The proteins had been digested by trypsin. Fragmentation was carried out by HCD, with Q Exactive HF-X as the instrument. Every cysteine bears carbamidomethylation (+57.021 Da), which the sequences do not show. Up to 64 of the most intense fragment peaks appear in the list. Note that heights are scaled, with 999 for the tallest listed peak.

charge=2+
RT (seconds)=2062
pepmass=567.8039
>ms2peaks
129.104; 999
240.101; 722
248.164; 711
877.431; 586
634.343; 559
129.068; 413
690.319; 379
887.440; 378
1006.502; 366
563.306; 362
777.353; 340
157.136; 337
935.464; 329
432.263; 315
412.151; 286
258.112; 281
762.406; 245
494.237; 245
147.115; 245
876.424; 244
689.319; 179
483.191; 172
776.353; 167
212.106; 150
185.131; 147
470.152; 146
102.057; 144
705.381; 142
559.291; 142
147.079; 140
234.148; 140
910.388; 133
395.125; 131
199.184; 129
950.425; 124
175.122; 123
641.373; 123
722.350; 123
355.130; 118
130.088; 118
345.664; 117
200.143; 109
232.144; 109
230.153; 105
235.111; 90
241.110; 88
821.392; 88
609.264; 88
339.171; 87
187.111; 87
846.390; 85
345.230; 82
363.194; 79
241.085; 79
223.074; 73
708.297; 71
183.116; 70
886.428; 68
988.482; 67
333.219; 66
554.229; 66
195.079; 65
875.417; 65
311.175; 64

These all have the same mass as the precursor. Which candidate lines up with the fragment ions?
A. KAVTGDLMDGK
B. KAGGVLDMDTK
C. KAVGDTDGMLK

B, KAGGVLDMDTK. b and y ions with a match: 5 for A, 12 for B and 5 for C.

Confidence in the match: very high, 99%
Fragment assignments:
147.115,y1
248.164,y2
363.194,y3
494.237,y4
609.264,y5
722.350,y6
935.464,y9
1006.502,y10
200.143,b2
641.373,b7
887.440,b9
988.482,b10
129.104,y1-H2O
130.088,y1-NH3
230.153,y2-H2O
183.116,b2-NH3
559.291,prec-NH3++